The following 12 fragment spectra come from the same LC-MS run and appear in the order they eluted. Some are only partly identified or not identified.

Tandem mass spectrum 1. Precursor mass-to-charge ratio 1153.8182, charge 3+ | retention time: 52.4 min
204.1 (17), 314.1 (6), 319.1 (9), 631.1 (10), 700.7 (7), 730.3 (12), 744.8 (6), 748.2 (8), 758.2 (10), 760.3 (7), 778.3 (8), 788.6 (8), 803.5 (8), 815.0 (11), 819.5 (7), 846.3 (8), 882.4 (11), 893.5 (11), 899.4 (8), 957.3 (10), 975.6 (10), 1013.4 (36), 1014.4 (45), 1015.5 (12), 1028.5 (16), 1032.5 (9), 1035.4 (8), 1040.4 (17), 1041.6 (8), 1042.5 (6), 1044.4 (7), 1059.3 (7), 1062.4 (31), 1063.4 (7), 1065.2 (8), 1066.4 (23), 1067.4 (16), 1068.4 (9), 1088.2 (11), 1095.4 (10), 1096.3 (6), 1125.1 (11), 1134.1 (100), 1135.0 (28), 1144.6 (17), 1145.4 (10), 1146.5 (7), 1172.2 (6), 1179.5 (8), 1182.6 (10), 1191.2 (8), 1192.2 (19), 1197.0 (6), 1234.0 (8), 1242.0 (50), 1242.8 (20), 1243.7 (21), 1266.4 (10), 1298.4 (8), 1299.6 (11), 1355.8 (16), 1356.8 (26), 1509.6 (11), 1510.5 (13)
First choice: EDSSDN(deam)VNITDPDSDSQKPTTDTTDSGSVEDGK isolated at M+2
Reliability: high, 85%
Alternatives: none of these (very low, 15%)
Modifications: deamidation on N6
Species: Filifactor alocis
Measured neutral mass: 3458.433 Da (M+2 peak)
Ion assignments:
1134.1  y22++
1242.0  y24++
204.1  y2
1355.8  y26++
1510.5  y15 isotope
730.3  b7-H2O
1509.6  y15
893.5  y9
1095.4  y11
631.1  b6-H2O
957.3  b9-H2O
319.1  y3
803.5  b15++
748.2  b7
778.3  y8
819.5  y16++
1059.3  b10-NH3
760.3  y8-H2O
1096.3  y11 isotope
314.1  b3-H2O

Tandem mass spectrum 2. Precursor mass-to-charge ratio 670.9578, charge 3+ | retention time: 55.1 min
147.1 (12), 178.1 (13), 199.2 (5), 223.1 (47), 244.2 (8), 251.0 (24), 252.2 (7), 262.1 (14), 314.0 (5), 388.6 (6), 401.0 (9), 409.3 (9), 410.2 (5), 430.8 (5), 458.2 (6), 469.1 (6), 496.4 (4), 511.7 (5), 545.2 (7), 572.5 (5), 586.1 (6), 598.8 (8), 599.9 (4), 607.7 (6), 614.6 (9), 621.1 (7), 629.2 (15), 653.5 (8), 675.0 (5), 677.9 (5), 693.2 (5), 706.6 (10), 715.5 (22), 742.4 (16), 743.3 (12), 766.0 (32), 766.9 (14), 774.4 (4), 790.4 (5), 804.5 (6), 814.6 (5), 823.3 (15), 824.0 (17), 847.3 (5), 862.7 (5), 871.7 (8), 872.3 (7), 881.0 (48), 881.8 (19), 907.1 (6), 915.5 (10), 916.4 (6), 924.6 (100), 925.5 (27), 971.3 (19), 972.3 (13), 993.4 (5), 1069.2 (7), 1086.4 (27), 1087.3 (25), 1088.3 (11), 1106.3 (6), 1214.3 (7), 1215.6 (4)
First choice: YSDDTGSAKN(deam)GGDLGYFDK
Reliability: low, 55%
Alternatives: none of these (low, 45%)
Measured neutral mass: 2009.852 Da
Ion assignments:
924.6  y18++
881.0  y17++
223.1  a2
766.0  y15++
1086.4  y10
251.0  b2
715.5  y14++
971.3  y9
742.4  y6
629.2  y5
823.3  y16++
262.1  y2
972.3  y9 isotope
147.1  y1
915.5  y18-H2O++
409.3  y3
598.8  y11-H2O++
621.1  b6-H2O
607.7  y11++
511.7  b10-H2O++
677.9  y13-H2O++

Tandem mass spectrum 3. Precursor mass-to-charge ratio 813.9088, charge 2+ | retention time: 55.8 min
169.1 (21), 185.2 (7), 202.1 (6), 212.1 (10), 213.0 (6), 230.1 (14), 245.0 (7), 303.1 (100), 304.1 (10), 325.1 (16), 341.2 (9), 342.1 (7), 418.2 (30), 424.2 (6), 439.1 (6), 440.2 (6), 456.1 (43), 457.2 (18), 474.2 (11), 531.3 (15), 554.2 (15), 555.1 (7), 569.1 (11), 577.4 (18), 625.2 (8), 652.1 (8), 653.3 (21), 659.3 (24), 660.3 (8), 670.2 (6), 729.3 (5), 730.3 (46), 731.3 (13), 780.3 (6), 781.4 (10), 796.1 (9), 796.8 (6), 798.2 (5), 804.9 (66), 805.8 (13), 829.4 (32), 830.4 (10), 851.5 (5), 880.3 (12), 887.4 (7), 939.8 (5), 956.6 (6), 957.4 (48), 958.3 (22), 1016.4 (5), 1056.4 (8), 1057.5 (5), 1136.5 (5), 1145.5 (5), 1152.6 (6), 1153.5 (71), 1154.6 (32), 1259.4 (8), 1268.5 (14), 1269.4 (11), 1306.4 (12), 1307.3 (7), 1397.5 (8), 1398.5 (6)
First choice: QTEDPVQVAQLN(deam)QR
Reliability: high, 85%
Alternatives: QTEDPVQVAQLNQ(deam)R (very low, 15%)
The site of the modification is ambiguous.
Modifications: deamidation on N12
Species: Filifactor alocis
Measured neutral mass: 1625.803 Da
Ion assignments (best match):
303.1  y2
1153.5  y10
804.9  precursor-H2O++
957.4  y8
730.3  y6
456.1  b4-H2O
829.4  y7
1154.6  y10 isotope
418.2  y3
659.3  y5
958.3  y8 isotope
653.3  b6-NH3
577.4  y10++
554.2  b5-NH3
531.3  y4
230.1  b2
1268.5  y11
731.3  y6 isotope
880.3  b8-NH3
1306.4  b12-H2O
474.2  b4
1269.4  y11 isotope
830.4  y7 isotope
212.1  b2-H2O
781.4  b7-NH3
341.2  b3-H2O
1056.4  y9
660.3  y5 isotope
1397.5  y12
652.1  b6-H2O
1307.3  b12-H2O isotope
555.1  b5-NH3 isotope
670.2  b6
780.3  b7-H2O
1398.5  y12 isotope
202.1  a2
798.2  b7
1057.5  y9 isotope
1136.5  y10-NH3

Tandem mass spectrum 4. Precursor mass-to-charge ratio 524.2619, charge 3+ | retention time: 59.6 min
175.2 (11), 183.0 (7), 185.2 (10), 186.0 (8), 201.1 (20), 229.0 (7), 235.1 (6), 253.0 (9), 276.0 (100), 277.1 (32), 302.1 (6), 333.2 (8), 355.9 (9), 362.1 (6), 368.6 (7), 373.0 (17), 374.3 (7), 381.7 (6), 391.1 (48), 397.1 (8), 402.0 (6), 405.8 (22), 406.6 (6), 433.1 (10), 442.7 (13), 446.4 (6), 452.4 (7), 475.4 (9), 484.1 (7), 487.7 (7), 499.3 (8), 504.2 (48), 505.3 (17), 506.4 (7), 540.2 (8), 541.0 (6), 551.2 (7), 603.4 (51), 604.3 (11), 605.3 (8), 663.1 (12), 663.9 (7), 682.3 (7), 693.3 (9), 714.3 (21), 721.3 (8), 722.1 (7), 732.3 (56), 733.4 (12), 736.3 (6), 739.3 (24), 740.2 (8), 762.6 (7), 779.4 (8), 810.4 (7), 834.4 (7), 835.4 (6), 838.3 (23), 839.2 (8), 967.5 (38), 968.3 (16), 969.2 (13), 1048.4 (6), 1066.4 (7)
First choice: GQLHDMGVEVLDTR isolated at M+1
Reliability: very high, 99%
Modifications: none
Species: Filifactor alocis
Measured neutral mass: 1569.764 Da (M+1 peak)
Ion assignments:
276.0  y2
732.3  y6
603.4  y5
391.1  y3
504.2  y4
967.5  b9
739.3  b7
838.3  b8
714.3  y6-H2O
505.3  y4 isotope
968.3  b9 isotope
733.4  y6 isotope
604.3  y5 isotope
175.2  y1
475.4  b9-H2O++
693.3  y12++
740.2  b7 isotope
721.3  b7-H2O
839.2  b8 isotope
682.3  b6
1066.4  b10
484.1  b9++
551.2  b5

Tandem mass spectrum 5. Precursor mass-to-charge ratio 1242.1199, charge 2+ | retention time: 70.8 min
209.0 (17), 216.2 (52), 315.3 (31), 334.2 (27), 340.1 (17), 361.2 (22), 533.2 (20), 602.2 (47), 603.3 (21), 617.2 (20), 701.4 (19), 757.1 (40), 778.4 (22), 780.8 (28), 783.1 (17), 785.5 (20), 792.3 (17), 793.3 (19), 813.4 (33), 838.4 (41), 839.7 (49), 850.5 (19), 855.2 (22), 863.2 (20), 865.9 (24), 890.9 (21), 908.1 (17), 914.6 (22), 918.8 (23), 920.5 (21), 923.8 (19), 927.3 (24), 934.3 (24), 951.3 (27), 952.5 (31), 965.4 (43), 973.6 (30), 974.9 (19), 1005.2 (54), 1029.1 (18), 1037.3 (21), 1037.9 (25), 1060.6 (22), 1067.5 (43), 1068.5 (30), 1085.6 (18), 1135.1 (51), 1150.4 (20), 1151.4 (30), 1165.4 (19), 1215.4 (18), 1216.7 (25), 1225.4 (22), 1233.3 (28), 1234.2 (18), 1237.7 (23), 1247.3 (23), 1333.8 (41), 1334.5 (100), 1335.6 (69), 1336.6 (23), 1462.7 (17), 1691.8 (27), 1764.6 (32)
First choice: SQVFSTAADNQPAVDIHVLQGER isolated at M+1
Reliability: very low, 35%
Alternatives: SQVFSTAADNQ(deam)PAVDIHVLQGER (very low, 30%); SQVFSTAADN(deam)QPAVDIHVLQGER (very low, 5%); SQVFSTAADNQPAVDIHVLQ(deam)GER (very low, 5%); none of these (very low, 25%)
Measured neutral mass: 2482.225 Da (M+1 peak)
Ion assignments (best match):
216.2  b2
602.2  y5
838.4  y7
1333.8  y12
315.3  b3
951.3  y8
361.2  y3
603.3  y5 isotope
701.4  y6
792.3  b8
908.1  y17-H2O++

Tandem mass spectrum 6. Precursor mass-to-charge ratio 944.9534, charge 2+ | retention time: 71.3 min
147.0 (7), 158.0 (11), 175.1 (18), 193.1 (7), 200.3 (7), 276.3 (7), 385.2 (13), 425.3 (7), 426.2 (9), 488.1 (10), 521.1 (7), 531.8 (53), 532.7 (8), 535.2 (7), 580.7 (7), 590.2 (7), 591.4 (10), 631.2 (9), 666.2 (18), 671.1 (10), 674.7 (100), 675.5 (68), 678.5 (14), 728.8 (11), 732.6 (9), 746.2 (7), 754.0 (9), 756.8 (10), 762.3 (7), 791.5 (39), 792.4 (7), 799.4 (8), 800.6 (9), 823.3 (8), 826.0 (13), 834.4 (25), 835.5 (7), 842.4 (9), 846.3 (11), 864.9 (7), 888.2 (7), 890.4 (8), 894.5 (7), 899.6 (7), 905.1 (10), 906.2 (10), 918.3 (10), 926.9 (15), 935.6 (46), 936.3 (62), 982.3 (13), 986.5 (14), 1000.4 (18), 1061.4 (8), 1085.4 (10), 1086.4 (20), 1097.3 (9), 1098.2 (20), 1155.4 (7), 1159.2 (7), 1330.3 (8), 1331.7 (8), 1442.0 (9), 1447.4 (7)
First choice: GYGFDNGDRDLYLNIR isolated at M+1
Reliability: very high, 99%
Modifications: none
Species: Filifactor alocis
Measured neutral mass: 1887.892 Da (M+1 peak)
Ion assignments:
674.7  y11++
936.3  precursor-NH3++
531.8  y8++
935.6  precursor-H2O++
791.5  y6
834.4  y14++
175.1  y1
678.5  y5
385.2  y3-NH3
982.3  b9
158.0  y1-NH3
906.2  y7
1097.3  b10
732.6  y12++
1331.7  y11-NH3
193.1  a2
792.4  y6 isotope
425.3  b4

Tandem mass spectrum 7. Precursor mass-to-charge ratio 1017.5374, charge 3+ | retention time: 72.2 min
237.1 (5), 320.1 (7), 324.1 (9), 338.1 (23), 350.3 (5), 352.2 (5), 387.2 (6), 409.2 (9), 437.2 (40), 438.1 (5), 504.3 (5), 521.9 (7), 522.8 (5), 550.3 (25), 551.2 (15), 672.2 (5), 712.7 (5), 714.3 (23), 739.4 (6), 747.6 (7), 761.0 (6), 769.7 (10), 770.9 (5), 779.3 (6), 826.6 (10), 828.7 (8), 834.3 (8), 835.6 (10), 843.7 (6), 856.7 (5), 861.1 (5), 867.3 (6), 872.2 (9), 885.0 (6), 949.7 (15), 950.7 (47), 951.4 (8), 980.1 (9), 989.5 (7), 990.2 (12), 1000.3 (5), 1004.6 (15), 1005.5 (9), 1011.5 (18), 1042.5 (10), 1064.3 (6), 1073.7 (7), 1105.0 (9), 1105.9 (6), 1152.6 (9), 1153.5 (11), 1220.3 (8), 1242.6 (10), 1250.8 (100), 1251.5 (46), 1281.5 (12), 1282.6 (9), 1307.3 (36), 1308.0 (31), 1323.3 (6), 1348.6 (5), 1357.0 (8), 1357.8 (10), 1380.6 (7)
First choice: ISHVLPEEHPTNTTLVEYFKPIVEEK isolated at M+1
Reliability: very high, 99%
Modifications: none
Species: Filifactor alocis
Measured neutral mass: 3049.590 Da (M+1 peak)
Ion assignments:
1250.8  y21++
950.7  y24+++
437.2  b4
1307.3  y22++
550.3  b5
714.3  y6
338.1  b3
1011.5  precursor-H2O+++
949.7  b17++
1004.6  y17++
1281.5  y10
826.6  b15-H2O++
1042.5  b9
769.7  b14-H2O++
835.6  b15++
1282.6  y10 isotope
1105.0  b19++
1152.6  y9
409.2  a4
324.1  b6++
320.1  b3-H2O
521.9  b9++
747.6  y12++
989.5  y8
1380.6  y11
387.2  y3-H2O
885.0  b16++
1323.3  b23++
504.3  y4
438.1  b4 isotope

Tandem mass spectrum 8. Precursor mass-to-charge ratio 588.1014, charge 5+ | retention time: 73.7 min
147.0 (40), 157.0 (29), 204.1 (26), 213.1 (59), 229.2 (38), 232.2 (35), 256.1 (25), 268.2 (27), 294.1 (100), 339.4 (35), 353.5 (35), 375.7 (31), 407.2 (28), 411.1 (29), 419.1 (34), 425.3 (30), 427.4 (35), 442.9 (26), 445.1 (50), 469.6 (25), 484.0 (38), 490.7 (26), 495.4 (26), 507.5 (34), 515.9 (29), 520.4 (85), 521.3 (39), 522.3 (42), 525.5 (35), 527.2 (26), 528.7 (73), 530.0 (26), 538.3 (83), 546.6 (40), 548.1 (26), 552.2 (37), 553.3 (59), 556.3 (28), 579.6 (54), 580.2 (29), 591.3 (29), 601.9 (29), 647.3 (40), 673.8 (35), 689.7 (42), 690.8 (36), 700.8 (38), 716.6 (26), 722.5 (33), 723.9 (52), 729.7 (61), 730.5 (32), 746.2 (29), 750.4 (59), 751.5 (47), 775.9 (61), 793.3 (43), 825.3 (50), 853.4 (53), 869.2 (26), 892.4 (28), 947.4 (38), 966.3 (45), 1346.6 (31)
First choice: VTHSIPDSC(cam)ALAVHTPLGIIYHSGDFK isolated at M+1
Reliability: very high, 99%
Modifications: carbamidomethylation on C9
Species: Filifactor alocis
Measured neutral mass: 2935.471 Da (M+1 peak)
Ion assignments:
294.1  y2
538.3  b5
729.7  y20+++
750.4  b7
213.1  b4++
553.3  y5
853.4  y7
966.3  y8
793.3  y14++
147.0  y1
647.3  y18+++
700.8  y19+++
427.4  y7++
419.1  b8++
1346.6  y12
375.7  b7++
425.3  b4
591.3  b11++
407.2  b4-H2O
869.2  y16-H2O++

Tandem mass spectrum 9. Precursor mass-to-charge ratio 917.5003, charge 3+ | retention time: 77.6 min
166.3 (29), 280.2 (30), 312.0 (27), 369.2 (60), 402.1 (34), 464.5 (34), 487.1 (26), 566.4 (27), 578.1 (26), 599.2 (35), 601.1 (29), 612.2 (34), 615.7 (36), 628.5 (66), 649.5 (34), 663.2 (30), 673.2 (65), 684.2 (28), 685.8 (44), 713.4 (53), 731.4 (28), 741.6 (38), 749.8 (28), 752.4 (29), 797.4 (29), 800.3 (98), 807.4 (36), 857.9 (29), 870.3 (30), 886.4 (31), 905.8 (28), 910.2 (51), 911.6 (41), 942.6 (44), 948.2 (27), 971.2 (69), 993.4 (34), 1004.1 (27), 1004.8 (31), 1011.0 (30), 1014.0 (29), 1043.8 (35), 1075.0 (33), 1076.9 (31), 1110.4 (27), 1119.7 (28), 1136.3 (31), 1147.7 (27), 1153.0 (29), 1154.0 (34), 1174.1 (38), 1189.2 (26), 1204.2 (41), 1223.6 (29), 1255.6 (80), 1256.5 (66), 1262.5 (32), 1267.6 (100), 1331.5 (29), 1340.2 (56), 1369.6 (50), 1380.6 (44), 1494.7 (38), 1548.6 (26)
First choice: TNTLIRDGVPSIINPDDKAGLEAALR isolated at M+1
Reliability: low, 45%
Alternatives: none of these (low, 55%)
Measured neutral mass: 2749.479 Da (M+1 peak)
Ion assignments:
1267.6  b12 or y24++
800.3  y8
1255.6  y12
1256.5  y12 isotope
1369.6  y13
685.8  y13++
1380.6  b13
911.6  b17++
1494.7  b14
741.6  y14++
1011.0  b19++
280.2  y5++
797.4  b7-NH3
684.2  y20+++
731.4  b21+++
578.1  b11++

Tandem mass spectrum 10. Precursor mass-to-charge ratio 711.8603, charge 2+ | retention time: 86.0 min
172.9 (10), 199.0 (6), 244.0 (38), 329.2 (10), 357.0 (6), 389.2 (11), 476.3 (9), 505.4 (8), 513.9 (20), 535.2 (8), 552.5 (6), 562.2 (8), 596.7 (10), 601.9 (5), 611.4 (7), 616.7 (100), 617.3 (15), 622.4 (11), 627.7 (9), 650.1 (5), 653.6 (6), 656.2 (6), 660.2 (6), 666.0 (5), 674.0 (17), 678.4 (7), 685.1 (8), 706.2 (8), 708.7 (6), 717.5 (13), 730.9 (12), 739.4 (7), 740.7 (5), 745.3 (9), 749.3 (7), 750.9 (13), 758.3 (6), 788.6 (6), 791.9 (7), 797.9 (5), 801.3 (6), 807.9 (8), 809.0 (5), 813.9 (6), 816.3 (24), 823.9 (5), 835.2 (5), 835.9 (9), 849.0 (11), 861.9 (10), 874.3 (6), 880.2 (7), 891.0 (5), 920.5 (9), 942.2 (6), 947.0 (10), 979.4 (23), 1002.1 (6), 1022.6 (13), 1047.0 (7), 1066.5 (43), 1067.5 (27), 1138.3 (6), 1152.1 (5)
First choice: N(deam)GAISYAQDILEK
Reliability: very high, 98%
Modifications: deamidation on N1
Species: Filifactor alocis
Measured neutral mass: 1421.706 Da
Ion assignments:
616.7  y11-H2O++
1066.5  y9
244.0  b3
1067.5  y9 isotope
816.3  y7
979.4  y8
617.3  y5
389.2  y3
329.2  a4
172.9  b2
745.3  y6
678.4  b7
660.2  b7-H2O
357.0  b4

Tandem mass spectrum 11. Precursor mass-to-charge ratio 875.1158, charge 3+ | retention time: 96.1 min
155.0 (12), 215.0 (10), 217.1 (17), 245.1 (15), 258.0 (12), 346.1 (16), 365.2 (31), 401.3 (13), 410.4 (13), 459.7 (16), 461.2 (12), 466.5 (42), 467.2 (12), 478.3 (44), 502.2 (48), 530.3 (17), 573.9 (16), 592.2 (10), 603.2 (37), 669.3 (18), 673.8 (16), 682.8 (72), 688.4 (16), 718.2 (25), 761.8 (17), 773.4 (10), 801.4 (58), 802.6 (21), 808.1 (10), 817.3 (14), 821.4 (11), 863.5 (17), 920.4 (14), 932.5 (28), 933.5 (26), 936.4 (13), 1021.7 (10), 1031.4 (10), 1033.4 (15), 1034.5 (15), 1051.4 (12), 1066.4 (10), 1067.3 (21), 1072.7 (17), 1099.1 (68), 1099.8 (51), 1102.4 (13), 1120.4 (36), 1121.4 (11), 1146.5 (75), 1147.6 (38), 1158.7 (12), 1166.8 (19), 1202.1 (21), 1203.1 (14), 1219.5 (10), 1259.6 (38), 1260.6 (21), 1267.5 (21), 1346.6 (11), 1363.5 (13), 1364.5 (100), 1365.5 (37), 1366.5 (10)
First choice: IHNIPLIMVDIPFSN(deam)TVDTPEEK
Reliability: very high, 98%
Modifications: deamidation on N15
Species: Filifactor alocis
Measured neutral mass: 2622.326 Da
Ion assignments:
1364.5  y12
1146.5  b10
682.8  y12++
801.4  b7
502.2  y4
478.3  b4
466.5  b8++
1147.6  b10 isotope
1259.6  b11
1365.5  y12 isotope
603.2  y5
1120.4  y10
365.2  b3
932.5  b8
718.2  y6
802.6  b7 isotope
1267.5  y11
1260.6  b11 isotope
573.9  b10++
688.4  b6
459.7  y8++
1033.4  y9
817.3  y7
1102.4  y10-H2O
401.3  b7++
461.2  b4-NH3
258.0  y2-H2O
1121.4  y10 isotope
1031.4  b9
773.4  a7

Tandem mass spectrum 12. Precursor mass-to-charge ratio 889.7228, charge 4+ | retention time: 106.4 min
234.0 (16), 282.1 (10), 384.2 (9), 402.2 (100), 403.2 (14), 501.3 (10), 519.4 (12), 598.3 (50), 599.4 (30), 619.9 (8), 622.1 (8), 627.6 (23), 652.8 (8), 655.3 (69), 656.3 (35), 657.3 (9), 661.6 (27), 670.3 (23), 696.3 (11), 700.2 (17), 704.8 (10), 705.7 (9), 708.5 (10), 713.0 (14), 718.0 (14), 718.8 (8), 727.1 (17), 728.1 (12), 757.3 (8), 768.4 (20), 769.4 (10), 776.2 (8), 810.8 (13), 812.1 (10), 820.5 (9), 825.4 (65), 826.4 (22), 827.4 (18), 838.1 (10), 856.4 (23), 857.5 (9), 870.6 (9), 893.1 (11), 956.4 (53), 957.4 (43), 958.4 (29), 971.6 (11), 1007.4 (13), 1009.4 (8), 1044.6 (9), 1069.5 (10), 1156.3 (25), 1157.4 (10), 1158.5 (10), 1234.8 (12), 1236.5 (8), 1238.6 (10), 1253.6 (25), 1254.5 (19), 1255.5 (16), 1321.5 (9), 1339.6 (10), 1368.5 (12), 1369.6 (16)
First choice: EKAEELGVTPLATIVSYASAGVDPSIMGIGPVPASK isolated at M+1
Reliability: very high, 99%
Modifications: none
Species: Filifactor alocis
Measured neutral mass: 3554.862 Da (M+1 peak)
Ion assignments:
402.2  y4
655.3  y7
825.4  y9
956.4  y10
598.3  y6
656.3  y7 isotope
1253.6  y13
856.4  b8
670.3  b13++
826.4  y9 isotope
768.4  y8
1254.5  y13 isotope
727.1  b14++
700.2  b6
234.0  y2
403.2  y4 isotope
1368.5  y14
971.6  b19-H2O++
1238.6  b12
501.3  y5
1069.5  y11
1339.6  b13
769.4  y8 isotope
1044.6  b21++
857.5  b8 isotope
619.9  b12++
757.3  b7

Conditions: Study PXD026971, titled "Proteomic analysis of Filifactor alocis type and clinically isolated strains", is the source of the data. In terms of species, the sample is from Filifactor alocis. The study compares the whole proteomes of a Filifactor alocis reference strain and nine clinical oral isolates by label-free quantification, in triplicate cultures per strain. Strains carrying the RTX toxin gene ftxA are compared with strains lacking it. Sample details: material: cells; medium: fastidious anaerobe agar; time: 3 days; extract: tryptic digest (PreOmics iST). Proteolysis: trypsin. Instrument used: Orbitrap Fusion. Fragmentation used: HCD. MS2 resolution: low (0.5 m/z tolerance).